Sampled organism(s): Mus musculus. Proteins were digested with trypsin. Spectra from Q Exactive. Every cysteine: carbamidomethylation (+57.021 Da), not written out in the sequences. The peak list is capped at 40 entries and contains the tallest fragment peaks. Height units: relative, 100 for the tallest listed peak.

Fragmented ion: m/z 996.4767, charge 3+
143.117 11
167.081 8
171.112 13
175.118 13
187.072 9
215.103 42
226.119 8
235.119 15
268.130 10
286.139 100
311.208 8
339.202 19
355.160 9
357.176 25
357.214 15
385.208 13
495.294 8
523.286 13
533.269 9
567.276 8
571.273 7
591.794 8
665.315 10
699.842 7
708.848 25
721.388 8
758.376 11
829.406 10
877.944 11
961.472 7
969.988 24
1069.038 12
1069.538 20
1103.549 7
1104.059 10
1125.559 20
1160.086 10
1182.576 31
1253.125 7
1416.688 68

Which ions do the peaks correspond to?
143.12  int(AV-CO)
171.11  int(AV)
175.12  y1
187.07  int(DA)
215.10  b2
226.12  int(PQ)
235.12  int(PH)
268.13  b3-H2O
286.14  b3
339.20  int(PAGI)
357.18  int(DAVA)
357.21  a4
385.21  b4
523.29  int(PSPAGI)
571.27  b6
591.79  y11++
708.85  y13++
758.38  y6
829.41  y7
877.94  y17++
961.47  y19-NH3++
969.99  y19++
1069.04  y21++
1069.54  y21++ 13C
1103.55  y22-H3PO4++
1104.06  y22-H3PO4++ 13C
1125.56  y10
1160.09  y23-H3PO4++
1182.58  y11
1253.13  y25-H3PO4++
1416.69  y13

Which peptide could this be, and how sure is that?
VDAVADLS(+79.97)PTPSPAGIPHGPQAAGNHFQR [98%]

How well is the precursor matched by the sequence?
The computed m/z is 996.4768; the error is therefore -0.1 ppm.

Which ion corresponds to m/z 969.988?
m/z 969.988 is y19++: the last 19 residues (PSPAGIPHGPQAAGNHFQR), charge 2+.